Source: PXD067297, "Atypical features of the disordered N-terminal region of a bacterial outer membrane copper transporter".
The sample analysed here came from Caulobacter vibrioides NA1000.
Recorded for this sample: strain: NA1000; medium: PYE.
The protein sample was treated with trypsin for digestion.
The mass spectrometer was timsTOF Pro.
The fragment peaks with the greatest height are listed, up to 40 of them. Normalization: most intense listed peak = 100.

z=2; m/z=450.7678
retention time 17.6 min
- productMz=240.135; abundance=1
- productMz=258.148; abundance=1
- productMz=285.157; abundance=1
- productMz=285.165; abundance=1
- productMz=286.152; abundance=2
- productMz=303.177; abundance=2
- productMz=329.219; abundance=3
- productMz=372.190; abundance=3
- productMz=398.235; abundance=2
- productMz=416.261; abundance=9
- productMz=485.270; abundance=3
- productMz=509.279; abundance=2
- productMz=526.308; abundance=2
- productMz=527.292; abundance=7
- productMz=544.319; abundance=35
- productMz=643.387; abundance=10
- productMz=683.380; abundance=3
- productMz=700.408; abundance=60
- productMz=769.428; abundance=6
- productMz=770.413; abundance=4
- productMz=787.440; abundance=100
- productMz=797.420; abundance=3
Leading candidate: ISGVQIQR, confident, 99%
Modified residues: none
Chemical formula: C38H69N13O12
Matched intensity: 96%
Protein match: TonB-dependent receptor (CCNA_01021, A0A0H3C6A4)
Residues: 91-98
Annotation: y2 at 303.18; y3 at 416.26; y4 at 544.32; y5 at 643.39; y6 at 700.41; y7 at 787.44; b3 at 258.15; b5 at 485.27; y2-H2O at 285.17; y2-NH3 at 286.15; y4-H2O at 526.31; y4-NH3 at 527.29; y6-NH3 at 683.38; y7-H2O at 769.43; y7-NH3 at 770.41; b3-H2O at 240.14; int GVQ at 285.16; int SGVQ at 372.19